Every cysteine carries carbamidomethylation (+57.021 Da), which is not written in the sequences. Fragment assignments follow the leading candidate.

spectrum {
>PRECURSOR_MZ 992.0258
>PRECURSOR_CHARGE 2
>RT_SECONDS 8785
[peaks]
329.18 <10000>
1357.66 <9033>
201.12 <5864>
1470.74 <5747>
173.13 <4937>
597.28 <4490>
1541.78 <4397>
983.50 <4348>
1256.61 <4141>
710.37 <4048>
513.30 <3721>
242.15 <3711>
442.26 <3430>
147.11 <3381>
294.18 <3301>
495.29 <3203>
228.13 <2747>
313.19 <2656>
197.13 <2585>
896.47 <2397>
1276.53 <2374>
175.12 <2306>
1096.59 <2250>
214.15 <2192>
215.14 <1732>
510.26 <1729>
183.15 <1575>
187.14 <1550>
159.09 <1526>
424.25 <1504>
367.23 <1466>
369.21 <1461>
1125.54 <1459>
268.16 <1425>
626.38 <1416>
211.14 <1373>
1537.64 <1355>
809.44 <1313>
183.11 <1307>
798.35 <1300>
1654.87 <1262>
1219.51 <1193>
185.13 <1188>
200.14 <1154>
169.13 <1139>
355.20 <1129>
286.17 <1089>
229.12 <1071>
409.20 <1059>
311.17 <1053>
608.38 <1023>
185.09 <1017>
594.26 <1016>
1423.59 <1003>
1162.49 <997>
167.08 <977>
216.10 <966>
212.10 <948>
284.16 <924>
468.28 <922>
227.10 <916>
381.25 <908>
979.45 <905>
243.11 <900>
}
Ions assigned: y1+ +K 147.11 | y2+ +F 294.18 | y3+ +D 409.20 | y4+ +T 510.26 | y5+ +S 597.28 | y6+ +L 710.37 | y7+ +V 809.44 | y8+ +S 896.47 | y9+ +S 983.50 | y10+ +L 1096.59 | y11+ +C 1256.61 | y12+ +T 1357.66 | y13+ +I 1470.74 | y14+ +A 1541.78 | y15+ +L 1654.87 | b2+ +TV 201.12 | b3+ +Q 329.18 | b4+ +L 442.26 | b5+ +A 513.30 | b6+ +I 626.38 | b2-H2O+ 183.11 | b3-H2O+ 311.17 | b4-H2O+ 424.25 | b5-H2O+ 495.29 | b6-H2O+ 608.38 | a2+ 173.13 | LA internal 185.13 | IT-CO internal 187.14 | IT-H2O internal 197.13 | VQ-CO internal 200.14 | QL-CO internal 214.15 | IT internal 215.14 | VQ internal 228.13 | QL internal 242.15 | AIT-H2O internal 268.16 | AIT internal 286.17 | QLA internal 313.19
Interpretation: TVQLAITCLSSVLSTDFK
Assignment confidence: near certain
Calculated mass: 1982.0394 Da | Precursor error: -1.2 ppm | Explained intensity: 77% | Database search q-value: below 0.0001

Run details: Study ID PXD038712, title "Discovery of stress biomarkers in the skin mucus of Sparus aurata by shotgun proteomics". The sample comes from Sparus aurata. Sample details: material: skin mucus; treatment: hypoxia. The protein sample was treated with trypsin for digestion. Instrument: Q Exactive.